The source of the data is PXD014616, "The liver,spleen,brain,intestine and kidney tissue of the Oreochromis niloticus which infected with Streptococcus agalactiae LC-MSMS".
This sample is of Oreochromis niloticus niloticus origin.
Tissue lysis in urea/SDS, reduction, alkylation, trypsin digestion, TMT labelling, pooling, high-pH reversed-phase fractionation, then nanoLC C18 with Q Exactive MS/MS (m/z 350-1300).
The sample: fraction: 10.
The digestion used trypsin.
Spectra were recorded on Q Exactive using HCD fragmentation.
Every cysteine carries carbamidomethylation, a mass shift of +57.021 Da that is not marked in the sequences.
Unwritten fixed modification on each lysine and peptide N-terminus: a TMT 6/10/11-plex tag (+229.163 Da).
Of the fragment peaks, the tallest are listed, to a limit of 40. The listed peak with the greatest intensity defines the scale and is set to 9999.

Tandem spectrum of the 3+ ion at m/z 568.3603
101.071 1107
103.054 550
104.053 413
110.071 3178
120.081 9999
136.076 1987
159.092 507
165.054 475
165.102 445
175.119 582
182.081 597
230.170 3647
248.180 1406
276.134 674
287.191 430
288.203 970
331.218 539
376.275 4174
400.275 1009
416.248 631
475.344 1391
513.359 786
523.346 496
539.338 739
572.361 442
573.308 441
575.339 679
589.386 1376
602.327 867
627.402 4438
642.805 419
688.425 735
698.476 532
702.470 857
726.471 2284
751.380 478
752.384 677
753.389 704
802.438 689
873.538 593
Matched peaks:
376.28	y1 +K
475.34	y2 +V
589.39	y3 +N
702.47	y4 +L
287.19	b1 +G
400.28	b2 +I
513.36	b3 +L
627.40	b4 +N
726.47	b5 +V
873.54	b6 +F
572.36	y3-NH3
698.48	a5
276.13	int FQ
101.07	Q immonium
120.08	F immonium
230.17	cleaved tag
First choice: GILNVFQLNVK
Confidence in the match: confident
Precursor mass error: +2.6 ppm | Share of listed intensity explained: 64% | Bond coverage: 10 of 10 | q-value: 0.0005 | Source protein: Vitellogenin-1 (LOC100698692, I3JK86) | Neutral mass: 1702.059 Da